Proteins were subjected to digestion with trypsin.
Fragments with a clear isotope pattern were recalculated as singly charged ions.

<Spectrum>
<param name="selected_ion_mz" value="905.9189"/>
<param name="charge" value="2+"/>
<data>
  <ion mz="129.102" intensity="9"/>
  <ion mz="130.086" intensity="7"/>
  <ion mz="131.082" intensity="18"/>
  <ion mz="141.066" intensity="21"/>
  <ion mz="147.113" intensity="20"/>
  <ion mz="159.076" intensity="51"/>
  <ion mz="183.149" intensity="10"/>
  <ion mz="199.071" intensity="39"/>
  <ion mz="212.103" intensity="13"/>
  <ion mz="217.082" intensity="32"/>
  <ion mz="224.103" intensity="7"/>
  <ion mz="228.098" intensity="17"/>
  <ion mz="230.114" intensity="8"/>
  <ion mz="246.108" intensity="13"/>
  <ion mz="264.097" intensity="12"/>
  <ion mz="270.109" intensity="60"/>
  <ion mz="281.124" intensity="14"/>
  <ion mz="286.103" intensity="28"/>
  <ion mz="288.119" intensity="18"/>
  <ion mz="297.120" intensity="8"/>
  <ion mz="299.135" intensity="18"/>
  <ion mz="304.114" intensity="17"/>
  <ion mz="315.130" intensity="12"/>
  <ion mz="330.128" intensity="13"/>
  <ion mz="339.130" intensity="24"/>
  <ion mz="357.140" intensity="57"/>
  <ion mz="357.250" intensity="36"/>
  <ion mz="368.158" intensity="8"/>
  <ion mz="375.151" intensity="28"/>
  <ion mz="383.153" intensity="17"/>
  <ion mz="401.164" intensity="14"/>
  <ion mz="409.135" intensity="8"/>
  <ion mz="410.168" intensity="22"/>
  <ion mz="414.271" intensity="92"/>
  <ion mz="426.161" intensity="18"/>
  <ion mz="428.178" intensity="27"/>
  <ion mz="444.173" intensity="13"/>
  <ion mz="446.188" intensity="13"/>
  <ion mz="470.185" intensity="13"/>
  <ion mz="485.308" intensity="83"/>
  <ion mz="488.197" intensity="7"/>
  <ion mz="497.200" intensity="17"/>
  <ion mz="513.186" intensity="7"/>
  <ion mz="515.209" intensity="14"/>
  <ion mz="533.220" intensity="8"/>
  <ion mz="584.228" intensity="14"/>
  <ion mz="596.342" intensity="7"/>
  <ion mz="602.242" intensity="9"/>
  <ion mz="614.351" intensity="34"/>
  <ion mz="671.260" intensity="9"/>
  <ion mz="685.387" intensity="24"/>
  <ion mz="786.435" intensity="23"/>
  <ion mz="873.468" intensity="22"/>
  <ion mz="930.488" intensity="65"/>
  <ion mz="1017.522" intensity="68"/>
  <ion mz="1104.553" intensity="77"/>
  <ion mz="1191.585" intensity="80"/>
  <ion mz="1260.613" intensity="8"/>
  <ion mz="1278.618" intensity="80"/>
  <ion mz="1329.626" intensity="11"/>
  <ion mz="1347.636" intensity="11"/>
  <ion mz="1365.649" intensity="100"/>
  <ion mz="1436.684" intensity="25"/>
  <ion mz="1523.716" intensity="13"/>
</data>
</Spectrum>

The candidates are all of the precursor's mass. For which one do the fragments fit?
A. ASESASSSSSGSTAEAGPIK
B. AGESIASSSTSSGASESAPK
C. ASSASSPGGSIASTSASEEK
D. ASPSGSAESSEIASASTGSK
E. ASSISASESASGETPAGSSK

The peptide is ASESASSSSSGSTAEAGPIK (A). b and y ions matched to peaks: 21 for A, 1 for B, 3 for C, 2 for D and 3 for E.

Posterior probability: 99%
Peak annotations:
| m/z | ion |
|---|---|
| 147.113 | y1 |
| 357.250 | y3 |
| 414.271 | y4 |
| 485.308 | y5 |
| 614.351 | y6 |
| 685.387 | y7 |
| 786.435 | y8 |
| 873.468 | y9 |
| 930.488 | y10 |
| 1017.522 | y11 |
| 1104.553 | y12 |
| 1191.585 | y13 |
| 1278.618 | y14 |
| 1365.649 | y15 |
| 1436.684 | y16 |
| 1523.716 | y17 |
| 159.076 | b2 |
| 288.119 | b3 |
| 375.151 | b4 |
| 446.188 | b5 |
| 533.220 | b6 |
| 129.102 | y1-H2O |
| 130.086 | y1-NH3 |
| 596.342 | y6-H2O |
| 1260.613 | y14-H2O |
| 1347.636 | y15-H2O |
| 141.066 | b2-H2O |
| 270.109 | b3-H2O |
| 357.140 | b4-H2O |
| 428.178 | b5-H2O |
| 515.209 | b6-H2O |
| 602.242 | b7-H2O |
| 131.082 | a2 |
| 199.071 | internal SE-H2O |
| 217.082 | internal SE |
| 228.098 | internal SAS-H2O |
| 246.108 | internal SAS |
| 286.103 | internal SES-H2O |
| 304.114 | internal SES |